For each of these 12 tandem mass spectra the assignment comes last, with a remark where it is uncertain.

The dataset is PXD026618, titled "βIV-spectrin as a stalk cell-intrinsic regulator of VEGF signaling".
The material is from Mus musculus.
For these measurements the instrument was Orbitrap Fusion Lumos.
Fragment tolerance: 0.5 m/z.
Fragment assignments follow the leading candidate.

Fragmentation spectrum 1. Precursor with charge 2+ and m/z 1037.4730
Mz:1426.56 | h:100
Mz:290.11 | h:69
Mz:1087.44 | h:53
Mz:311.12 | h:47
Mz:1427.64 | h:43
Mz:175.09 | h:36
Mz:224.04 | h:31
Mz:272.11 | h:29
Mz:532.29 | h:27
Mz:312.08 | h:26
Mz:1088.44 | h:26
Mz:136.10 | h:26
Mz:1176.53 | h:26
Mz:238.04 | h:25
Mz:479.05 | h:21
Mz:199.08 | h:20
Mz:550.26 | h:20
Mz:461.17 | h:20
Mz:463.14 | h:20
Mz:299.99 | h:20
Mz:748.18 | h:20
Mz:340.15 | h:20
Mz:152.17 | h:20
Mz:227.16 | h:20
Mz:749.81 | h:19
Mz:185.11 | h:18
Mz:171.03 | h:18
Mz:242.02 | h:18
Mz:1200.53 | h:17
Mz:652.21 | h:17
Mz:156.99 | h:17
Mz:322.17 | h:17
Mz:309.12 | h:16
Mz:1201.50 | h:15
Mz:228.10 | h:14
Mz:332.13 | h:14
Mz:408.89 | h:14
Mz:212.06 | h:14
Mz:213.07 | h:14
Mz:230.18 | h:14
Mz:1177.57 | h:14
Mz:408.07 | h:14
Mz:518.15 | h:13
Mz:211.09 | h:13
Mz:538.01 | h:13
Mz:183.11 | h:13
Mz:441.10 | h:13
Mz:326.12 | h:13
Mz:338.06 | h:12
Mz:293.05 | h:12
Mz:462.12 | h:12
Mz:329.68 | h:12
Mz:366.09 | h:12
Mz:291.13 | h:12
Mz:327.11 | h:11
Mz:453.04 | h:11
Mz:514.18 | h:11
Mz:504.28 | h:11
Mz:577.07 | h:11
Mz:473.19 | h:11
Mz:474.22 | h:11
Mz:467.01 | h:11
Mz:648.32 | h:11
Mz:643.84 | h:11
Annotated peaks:
ion	m/z
y1	175.09
y2	290.11
y4	518.15
y6	748.18
y9	1087.44
y10	1200.53
y12	1426.56
b2	185.11
b3	242.02
b6	577.07
b7	648.32
y2-H2O	272.11
b3-H2O	224.04
b4-H3PO4	311.12
b5-H3PO4	408.07
b7-H3PO4	550.26
a2 or y1-H2O	156.99
y9 13C	1088.44
y10 13C	1201.50
Best hit: SPGS(ph)PAAPELPIETELDDR (0.95) / S(ph)PGSPAAPELPIETELDDR (0.05)
The doubt is over which residue is modified.
Mods: phosphorylation on S4

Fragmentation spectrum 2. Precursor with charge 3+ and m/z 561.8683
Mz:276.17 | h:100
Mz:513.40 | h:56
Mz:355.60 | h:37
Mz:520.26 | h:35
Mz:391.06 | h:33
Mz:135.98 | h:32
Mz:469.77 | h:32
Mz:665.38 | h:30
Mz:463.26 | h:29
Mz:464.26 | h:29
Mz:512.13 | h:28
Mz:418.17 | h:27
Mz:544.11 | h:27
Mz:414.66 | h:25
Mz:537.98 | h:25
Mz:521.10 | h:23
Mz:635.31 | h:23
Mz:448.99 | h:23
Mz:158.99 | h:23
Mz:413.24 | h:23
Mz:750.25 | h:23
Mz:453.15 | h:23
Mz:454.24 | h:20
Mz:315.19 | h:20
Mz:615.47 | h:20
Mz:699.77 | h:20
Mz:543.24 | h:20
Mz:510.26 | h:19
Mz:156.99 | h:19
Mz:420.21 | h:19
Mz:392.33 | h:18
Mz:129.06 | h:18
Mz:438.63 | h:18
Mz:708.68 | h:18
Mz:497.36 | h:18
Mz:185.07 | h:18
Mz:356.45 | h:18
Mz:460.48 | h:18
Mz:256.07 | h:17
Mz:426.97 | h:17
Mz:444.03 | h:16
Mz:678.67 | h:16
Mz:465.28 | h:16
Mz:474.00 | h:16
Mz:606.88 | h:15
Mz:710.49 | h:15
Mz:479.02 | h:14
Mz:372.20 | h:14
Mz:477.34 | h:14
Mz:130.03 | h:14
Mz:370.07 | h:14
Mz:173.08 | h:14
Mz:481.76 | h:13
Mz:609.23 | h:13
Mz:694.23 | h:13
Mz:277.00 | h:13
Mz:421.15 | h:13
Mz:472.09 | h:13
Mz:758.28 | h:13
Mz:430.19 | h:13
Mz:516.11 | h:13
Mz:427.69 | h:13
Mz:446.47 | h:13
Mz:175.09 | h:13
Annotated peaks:
ion	m/z
y1	175.09
y2	276.17
y3	391.06
y4	520.26
y5	635.31
y6	750.25
b2	158.99
Best hit: ASVRGS(ph)S(ph)EDDEDTR (0.70) / AS(ph)VRGSS(ph)EDDEDTR (0.10) / AS(ph)VRGS(ph)SEDDEDTR (0.10)
The doubt is over which residue is modified.

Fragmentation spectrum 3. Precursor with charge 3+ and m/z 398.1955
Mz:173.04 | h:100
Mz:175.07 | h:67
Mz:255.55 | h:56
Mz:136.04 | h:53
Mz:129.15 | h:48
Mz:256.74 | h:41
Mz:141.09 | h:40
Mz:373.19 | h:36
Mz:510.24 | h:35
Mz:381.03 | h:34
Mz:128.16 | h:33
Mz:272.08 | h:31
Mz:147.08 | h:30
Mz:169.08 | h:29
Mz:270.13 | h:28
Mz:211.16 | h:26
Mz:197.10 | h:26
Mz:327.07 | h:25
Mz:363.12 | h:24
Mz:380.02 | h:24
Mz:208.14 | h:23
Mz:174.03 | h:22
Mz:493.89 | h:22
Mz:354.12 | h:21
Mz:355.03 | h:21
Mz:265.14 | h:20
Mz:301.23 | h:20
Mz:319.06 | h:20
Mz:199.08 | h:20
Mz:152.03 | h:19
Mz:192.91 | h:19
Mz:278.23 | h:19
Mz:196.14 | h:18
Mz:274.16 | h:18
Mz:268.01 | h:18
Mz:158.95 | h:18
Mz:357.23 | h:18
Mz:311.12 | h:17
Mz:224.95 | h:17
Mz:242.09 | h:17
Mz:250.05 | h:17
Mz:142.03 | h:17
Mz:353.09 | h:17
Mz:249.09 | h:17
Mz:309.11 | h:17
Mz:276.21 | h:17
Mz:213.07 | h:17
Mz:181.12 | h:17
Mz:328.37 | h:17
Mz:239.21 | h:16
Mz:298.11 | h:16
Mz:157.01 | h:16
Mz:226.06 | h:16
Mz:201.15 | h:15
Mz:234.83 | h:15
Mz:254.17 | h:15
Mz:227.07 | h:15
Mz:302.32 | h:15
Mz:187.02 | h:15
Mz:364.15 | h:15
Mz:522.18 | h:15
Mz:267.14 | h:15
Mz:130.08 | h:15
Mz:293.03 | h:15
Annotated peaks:
ion	m/z
y1	175.07
y2	274.16
y3	373.19
y4	510.24
b2	201.15
a2	173.04
Best hit: SIS(ph)VSEHVVR (0.50) / S(ph)ISVSEHVVR (0.30) / SISVS(ph)EHVVR (0.15)
The doubt is over which residue is modified.

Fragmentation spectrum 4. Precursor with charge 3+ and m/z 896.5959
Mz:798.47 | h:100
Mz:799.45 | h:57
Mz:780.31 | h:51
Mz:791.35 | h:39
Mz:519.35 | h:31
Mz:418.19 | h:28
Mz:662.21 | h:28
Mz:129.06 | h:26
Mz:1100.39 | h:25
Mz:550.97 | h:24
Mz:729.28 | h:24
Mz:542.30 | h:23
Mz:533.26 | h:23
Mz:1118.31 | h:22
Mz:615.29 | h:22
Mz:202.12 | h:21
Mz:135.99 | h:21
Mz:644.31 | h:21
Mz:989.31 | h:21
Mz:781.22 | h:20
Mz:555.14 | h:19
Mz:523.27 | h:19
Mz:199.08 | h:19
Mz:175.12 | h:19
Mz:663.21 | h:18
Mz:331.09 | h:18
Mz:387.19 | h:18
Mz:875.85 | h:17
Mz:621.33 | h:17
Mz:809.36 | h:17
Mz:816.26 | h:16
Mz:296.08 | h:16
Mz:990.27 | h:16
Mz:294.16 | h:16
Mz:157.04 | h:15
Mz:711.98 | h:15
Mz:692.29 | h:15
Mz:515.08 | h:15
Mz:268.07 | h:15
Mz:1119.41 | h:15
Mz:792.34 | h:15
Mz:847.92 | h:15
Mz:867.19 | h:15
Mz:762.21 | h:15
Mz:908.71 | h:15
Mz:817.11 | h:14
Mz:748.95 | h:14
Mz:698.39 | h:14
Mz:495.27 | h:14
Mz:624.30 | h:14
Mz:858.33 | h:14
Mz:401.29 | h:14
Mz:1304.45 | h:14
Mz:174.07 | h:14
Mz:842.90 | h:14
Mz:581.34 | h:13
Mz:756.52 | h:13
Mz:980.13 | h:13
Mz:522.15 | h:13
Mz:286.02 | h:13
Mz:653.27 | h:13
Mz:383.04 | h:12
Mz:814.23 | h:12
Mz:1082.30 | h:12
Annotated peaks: no assignments
Best hit: none found

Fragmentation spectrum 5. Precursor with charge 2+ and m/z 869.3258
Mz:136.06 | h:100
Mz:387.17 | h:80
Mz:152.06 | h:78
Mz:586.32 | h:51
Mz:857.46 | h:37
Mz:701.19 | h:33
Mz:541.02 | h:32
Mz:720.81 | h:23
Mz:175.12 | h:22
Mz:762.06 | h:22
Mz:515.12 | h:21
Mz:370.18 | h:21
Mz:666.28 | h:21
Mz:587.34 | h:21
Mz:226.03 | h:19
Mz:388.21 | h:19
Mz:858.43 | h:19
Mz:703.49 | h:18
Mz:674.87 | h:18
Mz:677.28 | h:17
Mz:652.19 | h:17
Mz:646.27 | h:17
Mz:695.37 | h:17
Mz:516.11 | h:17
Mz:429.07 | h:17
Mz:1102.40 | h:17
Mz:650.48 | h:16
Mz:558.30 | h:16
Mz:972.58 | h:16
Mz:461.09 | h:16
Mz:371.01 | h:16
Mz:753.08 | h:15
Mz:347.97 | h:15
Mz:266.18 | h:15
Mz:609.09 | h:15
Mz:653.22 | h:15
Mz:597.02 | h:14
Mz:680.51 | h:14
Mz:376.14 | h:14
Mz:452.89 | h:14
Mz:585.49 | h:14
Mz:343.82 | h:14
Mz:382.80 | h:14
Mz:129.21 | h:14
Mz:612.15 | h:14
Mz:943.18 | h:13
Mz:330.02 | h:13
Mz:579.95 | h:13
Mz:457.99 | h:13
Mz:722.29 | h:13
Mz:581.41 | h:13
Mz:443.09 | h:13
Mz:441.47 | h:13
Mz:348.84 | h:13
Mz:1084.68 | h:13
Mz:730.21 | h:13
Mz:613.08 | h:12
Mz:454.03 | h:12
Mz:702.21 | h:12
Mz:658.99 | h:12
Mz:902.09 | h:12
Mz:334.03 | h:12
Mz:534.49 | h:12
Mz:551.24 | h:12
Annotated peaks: no assignments
Best hit: no confident match

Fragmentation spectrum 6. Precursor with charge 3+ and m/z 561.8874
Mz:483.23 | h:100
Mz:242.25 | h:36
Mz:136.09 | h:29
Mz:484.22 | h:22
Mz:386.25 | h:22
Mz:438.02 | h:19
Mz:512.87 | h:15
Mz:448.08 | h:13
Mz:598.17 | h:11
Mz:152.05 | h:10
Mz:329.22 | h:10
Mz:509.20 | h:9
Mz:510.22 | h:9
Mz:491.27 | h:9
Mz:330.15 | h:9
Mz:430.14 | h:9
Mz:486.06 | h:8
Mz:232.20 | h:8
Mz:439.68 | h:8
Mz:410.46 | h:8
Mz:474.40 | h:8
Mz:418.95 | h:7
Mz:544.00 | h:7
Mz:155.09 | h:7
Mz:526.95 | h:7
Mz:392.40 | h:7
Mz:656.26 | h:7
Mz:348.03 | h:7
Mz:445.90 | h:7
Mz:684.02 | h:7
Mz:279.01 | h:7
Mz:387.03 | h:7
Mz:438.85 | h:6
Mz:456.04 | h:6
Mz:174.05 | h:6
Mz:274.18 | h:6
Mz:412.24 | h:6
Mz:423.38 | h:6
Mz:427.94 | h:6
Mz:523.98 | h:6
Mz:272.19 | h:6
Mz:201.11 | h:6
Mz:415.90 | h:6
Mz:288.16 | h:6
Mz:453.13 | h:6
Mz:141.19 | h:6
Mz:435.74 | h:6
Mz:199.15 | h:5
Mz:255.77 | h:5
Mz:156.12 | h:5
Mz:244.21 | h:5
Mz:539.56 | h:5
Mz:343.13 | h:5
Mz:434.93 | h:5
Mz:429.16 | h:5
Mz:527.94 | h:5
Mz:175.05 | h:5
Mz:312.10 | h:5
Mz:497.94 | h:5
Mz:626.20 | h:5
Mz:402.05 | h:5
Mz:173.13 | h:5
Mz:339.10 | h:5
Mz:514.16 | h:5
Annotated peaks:
ion	m/z
y2	232.20
y3	329.22
y4	386.25
y5	483.23
y5²⁺	242.25
y6	598.17
b2	201.11
b7-H2O	656.26
y5 13C	484.22
Best hit: EAGSEAESSS(ph)ADPGPGR (0.35) / EAGSEAESS(ph)SADPGPGR (0.25) / EAGSEAES(ph)SSADPGPGR (0.25) / EAGS(ph)EAESSSADPGPGR (0.15)
The doubt is over which residue is modified.

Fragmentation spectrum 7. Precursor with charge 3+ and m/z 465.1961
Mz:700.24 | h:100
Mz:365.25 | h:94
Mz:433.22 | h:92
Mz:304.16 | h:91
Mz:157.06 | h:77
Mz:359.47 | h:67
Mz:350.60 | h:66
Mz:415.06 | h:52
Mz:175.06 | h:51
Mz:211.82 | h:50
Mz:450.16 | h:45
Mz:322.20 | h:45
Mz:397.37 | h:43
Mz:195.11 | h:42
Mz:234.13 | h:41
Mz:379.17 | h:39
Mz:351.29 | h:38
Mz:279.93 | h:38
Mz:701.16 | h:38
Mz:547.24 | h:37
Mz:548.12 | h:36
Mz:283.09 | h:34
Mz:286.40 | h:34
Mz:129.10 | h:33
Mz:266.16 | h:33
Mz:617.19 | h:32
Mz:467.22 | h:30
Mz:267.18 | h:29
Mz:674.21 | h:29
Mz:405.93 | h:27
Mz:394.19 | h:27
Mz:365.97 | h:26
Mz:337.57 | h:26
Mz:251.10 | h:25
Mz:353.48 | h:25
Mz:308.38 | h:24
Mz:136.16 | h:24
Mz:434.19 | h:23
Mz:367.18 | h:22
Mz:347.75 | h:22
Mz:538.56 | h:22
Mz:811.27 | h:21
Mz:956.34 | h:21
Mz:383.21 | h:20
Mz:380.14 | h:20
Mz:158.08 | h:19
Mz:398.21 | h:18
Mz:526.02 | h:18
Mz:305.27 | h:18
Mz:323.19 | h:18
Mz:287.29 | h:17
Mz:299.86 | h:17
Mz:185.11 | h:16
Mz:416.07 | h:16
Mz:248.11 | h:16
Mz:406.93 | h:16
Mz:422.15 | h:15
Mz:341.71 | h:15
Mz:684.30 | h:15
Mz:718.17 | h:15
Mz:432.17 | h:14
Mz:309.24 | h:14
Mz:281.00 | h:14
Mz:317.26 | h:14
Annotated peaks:
ion	m/z
y1	175.06
y2	304.16
y3	433.22
b2	185.11
b3	322.20
b4	379.17
b5	450.16
a2 or y1-H2O	157.06
b5-H2O or b9-H3PO4²⁺	432.17
y3 13C	434.19
Best hit: ALHGAQT(ph)SDEER (0.60) / ALHGAQTS(ph)DEER (0.35)
The doubt is over which residue is modified.

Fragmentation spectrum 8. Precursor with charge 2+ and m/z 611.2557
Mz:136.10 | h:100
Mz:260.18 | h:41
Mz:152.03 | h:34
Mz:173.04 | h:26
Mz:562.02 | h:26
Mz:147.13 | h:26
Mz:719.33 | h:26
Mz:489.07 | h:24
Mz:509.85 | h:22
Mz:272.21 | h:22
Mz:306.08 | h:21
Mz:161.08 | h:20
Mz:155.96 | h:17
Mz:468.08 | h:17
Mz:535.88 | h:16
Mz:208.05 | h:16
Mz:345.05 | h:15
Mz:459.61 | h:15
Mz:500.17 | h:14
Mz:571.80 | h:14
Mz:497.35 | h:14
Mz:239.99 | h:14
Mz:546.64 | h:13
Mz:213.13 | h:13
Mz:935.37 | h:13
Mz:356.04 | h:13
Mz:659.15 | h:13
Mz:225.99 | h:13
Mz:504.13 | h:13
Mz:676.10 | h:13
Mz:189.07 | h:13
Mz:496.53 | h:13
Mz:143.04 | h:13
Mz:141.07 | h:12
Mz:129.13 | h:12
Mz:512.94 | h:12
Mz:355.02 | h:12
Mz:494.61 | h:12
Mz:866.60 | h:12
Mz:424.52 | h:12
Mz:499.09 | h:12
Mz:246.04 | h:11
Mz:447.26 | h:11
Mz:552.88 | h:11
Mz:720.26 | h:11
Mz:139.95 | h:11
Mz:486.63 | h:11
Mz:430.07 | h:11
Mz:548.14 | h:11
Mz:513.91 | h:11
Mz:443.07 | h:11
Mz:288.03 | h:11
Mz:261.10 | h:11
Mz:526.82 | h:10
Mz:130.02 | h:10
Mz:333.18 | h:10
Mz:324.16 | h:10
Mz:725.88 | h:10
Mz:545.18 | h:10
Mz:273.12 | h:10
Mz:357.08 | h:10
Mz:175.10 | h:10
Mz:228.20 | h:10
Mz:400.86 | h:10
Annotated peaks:
ion	m/z
y1	147.13
y2	260.18
y4	489.07
y6	719.33
y7	866.60
b2	189.07
b3	356.04
y1-H2O	129.13
y8-H3PO4	935.37
a2	161.08
y6 13C	720.26
Best hit: STS(ph)FTENDLK (0.80) / STSFT(ph)ENDLK (0.10)
The doubt is over which residue is modified.

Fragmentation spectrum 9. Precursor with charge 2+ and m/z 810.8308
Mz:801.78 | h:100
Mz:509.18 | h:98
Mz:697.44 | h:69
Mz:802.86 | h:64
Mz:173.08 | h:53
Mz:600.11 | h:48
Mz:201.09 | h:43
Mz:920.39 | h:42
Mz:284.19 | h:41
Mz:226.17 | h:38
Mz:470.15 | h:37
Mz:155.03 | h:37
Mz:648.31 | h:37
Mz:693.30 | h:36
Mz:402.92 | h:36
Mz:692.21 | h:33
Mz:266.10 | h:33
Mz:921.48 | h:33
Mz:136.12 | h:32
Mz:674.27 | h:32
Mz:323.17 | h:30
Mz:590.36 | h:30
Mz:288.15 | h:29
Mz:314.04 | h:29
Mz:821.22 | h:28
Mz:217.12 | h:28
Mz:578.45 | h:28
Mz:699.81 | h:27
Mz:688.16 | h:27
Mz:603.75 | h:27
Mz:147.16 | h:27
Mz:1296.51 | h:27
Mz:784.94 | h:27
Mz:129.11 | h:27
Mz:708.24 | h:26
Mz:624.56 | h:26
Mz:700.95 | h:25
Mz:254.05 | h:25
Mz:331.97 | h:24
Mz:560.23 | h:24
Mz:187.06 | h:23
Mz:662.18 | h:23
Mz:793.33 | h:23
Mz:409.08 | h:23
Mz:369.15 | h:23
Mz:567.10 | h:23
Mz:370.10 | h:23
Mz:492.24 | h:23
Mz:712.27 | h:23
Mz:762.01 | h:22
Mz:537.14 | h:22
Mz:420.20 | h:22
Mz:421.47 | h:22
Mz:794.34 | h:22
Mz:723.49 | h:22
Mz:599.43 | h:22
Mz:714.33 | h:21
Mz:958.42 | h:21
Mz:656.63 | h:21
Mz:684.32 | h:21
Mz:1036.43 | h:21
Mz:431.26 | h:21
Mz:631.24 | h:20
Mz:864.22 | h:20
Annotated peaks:
ion	m/z
y1	147.16
y2	284.19
y4	509.18
b2	201.09
y1-H2O	129.11
y2-H2O	266.10
y4-NH3	492.24
y5-H3PO4	578.45
y6-H3PO4	692.21
y7-H3PO4	821.22
y8-H3PO4	920.39
y13-H3PO4²⁺	697.44
b3-H2O	254.05
b4-H2O	369.15
b5-H2O	470.15
b7-H2O	684.32
a2	173.08
precursor-H3PO4²⁺	762.01
precursor-H2O²⁺	801.78
Best hit: EAADTDVENS(ph)PQHK (0.98)
Mods: phosphorylation on S10

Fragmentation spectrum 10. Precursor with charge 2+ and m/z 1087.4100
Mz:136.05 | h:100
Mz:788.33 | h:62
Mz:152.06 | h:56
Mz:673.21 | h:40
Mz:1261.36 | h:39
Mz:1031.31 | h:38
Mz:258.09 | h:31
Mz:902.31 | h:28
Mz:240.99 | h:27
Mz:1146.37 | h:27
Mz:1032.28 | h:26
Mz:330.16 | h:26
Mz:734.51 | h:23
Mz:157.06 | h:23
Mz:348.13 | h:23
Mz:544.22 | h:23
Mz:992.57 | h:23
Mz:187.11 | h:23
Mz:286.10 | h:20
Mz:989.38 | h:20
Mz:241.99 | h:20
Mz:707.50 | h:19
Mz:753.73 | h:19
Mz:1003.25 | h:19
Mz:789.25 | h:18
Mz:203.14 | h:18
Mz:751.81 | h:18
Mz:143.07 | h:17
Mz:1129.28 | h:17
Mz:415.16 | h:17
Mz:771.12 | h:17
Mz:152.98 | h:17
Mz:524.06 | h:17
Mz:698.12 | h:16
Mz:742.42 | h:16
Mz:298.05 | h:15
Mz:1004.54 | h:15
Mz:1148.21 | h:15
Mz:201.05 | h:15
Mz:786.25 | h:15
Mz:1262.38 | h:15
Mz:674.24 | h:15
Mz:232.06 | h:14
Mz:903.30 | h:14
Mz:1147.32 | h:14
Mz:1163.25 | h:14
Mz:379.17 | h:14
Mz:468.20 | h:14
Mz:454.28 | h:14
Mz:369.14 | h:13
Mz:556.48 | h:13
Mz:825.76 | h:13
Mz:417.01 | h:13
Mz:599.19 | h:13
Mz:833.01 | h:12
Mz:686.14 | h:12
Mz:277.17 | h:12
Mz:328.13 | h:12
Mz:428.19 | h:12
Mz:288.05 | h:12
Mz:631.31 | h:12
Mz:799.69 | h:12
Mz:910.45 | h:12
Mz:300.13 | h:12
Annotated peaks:
ion	m/z
y2	203.14
b2	286.10
b3	415.16
b4	544.22
b5	673.21
b6	788.33
b7	902.31
b8	1031.31
b9	1146.37
b10	1261.36
b10²⁺	631.31
b9-NH3	1129.28
b13-H3PO4²⁺	751.81
a2	258.09
a8	1003.25
b5 13C	674.24
b6 13C	789.25
b7 13C	903.30
b8 13C	1032.28
b9 13C	1147.32
b10 13C	1262.38
Best hit: REEEEDNEDDGS(ph)DLGEALA selected as M+1 (0.99)
Mods: phosphorylation on S12

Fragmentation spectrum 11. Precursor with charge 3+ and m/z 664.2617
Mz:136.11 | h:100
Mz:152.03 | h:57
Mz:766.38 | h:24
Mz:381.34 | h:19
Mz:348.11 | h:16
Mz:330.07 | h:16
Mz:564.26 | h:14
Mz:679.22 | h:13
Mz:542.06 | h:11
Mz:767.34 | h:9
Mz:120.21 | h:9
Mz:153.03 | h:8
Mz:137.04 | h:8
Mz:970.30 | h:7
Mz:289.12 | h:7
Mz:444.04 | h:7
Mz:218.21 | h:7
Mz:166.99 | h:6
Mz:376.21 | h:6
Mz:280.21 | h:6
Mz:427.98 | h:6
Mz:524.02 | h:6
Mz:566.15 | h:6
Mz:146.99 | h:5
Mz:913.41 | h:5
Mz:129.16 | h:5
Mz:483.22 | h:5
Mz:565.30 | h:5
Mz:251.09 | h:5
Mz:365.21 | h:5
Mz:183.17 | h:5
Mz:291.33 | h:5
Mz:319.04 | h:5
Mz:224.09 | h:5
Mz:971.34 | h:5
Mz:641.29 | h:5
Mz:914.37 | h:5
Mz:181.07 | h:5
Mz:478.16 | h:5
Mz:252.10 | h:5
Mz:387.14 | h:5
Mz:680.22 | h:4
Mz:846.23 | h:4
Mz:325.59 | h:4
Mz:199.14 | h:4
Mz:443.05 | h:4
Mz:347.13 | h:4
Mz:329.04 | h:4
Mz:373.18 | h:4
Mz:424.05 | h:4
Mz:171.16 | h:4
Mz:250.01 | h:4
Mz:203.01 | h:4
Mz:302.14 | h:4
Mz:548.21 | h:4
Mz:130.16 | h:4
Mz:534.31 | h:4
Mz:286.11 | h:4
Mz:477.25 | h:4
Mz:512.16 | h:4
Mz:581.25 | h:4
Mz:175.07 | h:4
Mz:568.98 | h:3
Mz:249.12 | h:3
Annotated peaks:
ion	m/z
y1	146.99
y2	218.21
y3	289.12
y4	376.21
y5	477.25
y6	564.26
y7	679.22
y8	766.38
y9	913.41
y10	970.30
y11²⁺	534.31
b3-H3PO4	286.11
b6-H3PO4²⁺	330.07
immonium F	120.21
immonium Y	136.11
y6 13C	565.30
y7 13C	680.22
y8 13C	767.34
y10 13C	971.34
Best hit: ESS(ph)PLYS(ph)PGFSDSTSAAK (0.65) / ES(ph)SPLYS(ph)PGFSDSTSAAK (0.30)
The doubt is over which residue is modified.

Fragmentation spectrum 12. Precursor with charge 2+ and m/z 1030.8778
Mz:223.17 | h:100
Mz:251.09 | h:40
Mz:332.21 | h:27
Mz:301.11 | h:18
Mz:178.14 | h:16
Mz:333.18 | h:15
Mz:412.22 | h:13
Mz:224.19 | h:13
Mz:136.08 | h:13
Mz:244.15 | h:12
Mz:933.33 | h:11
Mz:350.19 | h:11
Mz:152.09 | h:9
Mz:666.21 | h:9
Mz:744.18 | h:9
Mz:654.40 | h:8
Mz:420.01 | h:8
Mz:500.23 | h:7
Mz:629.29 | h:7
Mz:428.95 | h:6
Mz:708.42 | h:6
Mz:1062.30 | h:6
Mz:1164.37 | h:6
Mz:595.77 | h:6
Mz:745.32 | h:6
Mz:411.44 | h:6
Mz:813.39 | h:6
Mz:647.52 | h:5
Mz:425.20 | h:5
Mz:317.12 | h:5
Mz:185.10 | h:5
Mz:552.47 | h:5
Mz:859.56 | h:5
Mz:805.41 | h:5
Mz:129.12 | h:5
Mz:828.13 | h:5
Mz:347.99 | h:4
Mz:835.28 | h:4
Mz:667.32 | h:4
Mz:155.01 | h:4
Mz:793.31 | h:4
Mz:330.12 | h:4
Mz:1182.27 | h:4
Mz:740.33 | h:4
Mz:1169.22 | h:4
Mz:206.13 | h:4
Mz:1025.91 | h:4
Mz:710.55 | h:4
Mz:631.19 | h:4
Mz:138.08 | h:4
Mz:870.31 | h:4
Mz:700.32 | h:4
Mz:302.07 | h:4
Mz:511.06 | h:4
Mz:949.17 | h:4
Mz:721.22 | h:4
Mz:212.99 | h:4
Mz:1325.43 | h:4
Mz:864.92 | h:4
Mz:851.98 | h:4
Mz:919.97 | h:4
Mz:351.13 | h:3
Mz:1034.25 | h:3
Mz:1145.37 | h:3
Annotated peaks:
ion	m/z
y2	244.15
y3	301.11
y5	500.23
y6	629.29
y7	744.18
b2	251.09
b3	350.19
b6	666.21
y1-H2O	129.12
y4-NH3	412.22
b3-H2O	332.21
a2	223.17
b3 13C	351.13
b6 13C	667.32
Best hit: HIVSNDSS(ph)DS(ph)DDEAQGPK (0.35) / HIVSNDS(ph)S(ph)DSDDEAQGPK (0.30) / HIVSNDS(ph)SDS(ph)DDEAQGPK (0.20) / HIVS(ph)NDSSDS(ph)DDEAQGPK (0.05)
The doubt is over which residue is modified.